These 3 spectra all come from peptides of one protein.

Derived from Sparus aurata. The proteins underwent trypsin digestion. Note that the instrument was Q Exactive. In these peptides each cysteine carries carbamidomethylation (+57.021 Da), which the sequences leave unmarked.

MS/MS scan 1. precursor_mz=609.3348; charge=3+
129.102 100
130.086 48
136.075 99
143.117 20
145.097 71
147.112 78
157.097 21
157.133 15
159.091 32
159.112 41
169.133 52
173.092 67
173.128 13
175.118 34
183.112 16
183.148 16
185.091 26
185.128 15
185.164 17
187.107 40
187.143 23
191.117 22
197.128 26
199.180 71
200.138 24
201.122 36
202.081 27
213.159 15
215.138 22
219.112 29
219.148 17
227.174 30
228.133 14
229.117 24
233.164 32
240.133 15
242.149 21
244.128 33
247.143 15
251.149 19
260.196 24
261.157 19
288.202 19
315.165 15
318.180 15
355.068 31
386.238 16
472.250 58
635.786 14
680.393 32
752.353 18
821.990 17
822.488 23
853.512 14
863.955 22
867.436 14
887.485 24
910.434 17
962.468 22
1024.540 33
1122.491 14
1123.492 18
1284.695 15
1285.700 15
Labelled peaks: 147.112 = y(1) | 260.196 = y(2) | 887.485 = y(7) | 1024.540 = y(8) | 1284.695 = y(10) | 863.955 = y(14)^2 | 187.107 = b(2) | 129.102 = y(1)-H2O | 130.086 = y(1)-NH3 | 159.112 = a(2) | 315.165 = internal SNL | 136.075 = Imm-Y | 1285.700 = y(10) isotope
Potential peptides:
#1 VSNLQFLHSYLTYIK (confidence 99%)

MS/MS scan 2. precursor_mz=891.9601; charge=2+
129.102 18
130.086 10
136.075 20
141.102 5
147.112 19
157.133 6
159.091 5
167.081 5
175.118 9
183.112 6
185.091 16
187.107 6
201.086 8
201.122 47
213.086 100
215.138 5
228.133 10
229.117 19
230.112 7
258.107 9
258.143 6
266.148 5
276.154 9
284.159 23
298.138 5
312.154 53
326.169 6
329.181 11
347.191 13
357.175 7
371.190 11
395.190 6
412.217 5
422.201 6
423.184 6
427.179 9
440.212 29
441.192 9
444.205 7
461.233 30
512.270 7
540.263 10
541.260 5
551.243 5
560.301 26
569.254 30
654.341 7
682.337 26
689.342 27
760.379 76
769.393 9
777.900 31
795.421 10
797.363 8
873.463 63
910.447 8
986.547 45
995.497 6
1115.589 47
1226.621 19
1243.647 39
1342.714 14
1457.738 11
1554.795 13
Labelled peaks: 147.112 = y(1) | 276.154 = y(2) | 347.191 = y(3) | 461.233 = y(4) | 560.301 = y(5) | 689.342 = y(6) | 760.379 = y(7) | 873.463 = y(8) | 986.547 = y(9) | 1115.589 = y(10) | 1243.647 = y(11) | 1342.714 = y(12) | 1457.738 = y(13) | 1554.795 = y(14) | 777.900 = y(14)^2 | 229.117 = b(2) | 326.169 = b(3) | 441.192 = b(4) | 540.263 = b(5) | 797.363 = b(7) | 910.447 = b(8) | 129.102 = y(1)-H2O | 130.086 = y(1)-NH3 | 258.143 = y(2)-H2O | 329.181 = y(3)-H2O | 444.205 = y(4)-NH3 | 1226.621 = y(11)-NH3 | 769.393 = y(14)-NH3^2 | 423.184 = b(4)-H2O | 201.122 = a(2) | 512.270 = a(5) | 185.091 = internal PD-CO | 201.086 = internal AE | 213.086 = internal PD | 228.133 = internal VQ | 230.112 = internal QE-CO | 258.107 = internal QE | 312.154 = internal PDV | 357.175 = internal VQE | 371.190 = internal QEL | 440.212 = internal PDVQ | 569.254 = internal PDVQE | 682.337 = internal PDVQEL
Potential peptides:
#1 DLPDVQELIAEVNAEK (confidence 99%)

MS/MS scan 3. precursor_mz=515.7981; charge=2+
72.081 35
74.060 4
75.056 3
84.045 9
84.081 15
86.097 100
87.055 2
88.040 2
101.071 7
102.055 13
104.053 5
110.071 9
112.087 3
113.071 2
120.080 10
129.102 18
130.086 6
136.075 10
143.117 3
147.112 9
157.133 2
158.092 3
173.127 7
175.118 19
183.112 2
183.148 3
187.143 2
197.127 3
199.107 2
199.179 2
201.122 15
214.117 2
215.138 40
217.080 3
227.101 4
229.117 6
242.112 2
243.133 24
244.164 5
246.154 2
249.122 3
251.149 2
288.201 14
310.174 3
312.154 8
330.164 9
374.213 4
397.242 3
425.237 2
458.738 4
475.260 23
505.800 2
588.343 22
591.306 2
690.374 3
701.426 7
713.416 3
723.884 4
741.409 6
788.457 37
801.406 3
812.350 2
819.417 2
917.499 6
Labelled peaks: 175.118 = y(1) | 246.154 = y(2) | 374.213 = y(3) | 475.260 = y(4) | 588.343 = y(5) | 701.426 = y(6) | 788.457 = y(7) | 917.499 = y(8) | 243.133 = b(2) | 330.164 = b(3) | 158.092 = y(1)-NH3 | 312.154 = b(3)-H2O | 425.237 = b(4)-H2O | 215.138 = a(2) | 173.127 = internal SL-CO | 183.112 = internal SL-H2O | 201.122 = internal SL | 217.080 = internal ES | 74.060 = Imm-T | 84.045 = Imm-E-H2O | 86.097 = Imm-L/I | 101.071 = Imm-Q | 102.055 = Imm-E | 112.087 = Imm-R-NH3
Potential peptides:
#1 LESLITQAR (confidence 99%)

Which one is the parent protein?
Signal recognition particle subunit SRP68 (SRP68, A0A671YGS2).

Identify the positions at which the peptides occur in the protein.
LESLITQAR (245-253), VSNLQFLHSYLTYIK (340-354), DLPDVQELIAEVNAEK (475-490).

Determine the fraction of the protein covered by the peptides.
40 of the 592 residues, or 7%.